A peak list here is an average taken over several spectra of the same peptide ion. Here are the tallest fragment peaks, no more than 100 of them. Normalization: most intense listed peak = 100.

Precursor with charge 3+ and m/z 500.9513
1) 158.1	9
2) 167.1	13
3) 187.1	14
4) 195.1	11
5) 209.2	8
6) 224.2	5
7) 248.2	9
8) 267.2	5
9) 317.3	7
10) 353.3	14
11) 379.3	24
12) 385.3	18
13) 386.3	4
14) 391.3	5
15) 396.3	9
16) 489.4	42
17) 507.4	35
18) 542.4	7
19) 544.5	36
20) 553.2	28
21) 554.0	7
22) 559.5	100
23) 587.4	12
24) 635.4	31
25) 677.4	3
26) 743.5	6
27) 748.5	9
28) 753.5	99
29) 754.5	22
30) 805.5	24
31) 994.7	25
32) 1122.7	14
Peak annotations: {"y1-NH3+": 158.1, "b2-H2O+": 248.2, "b3+": 379.3, "b4+ or b9++": 507.4, "y5+": 559.5, "b5+": 635.4, "b6+": 748.5, "y7+": 753.5, "y7+ M+1": 754.5, "b7+": 805.5, "y9+": 994.7, "y10+": 1122.7}
Best match: HQIQQLGHASLLR
How sure: high
Mods: none
Formula: C65H109N23O18
Intensity explained: 61%
Bond coverage: 6 of 12
Residues the ladder does not order: H1-I3, A9-R13

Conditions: The sample originates from Zea mays. Spectra were acquired by HCD fragmentation. Expect fragment mass errors of up to 0.5 m/z.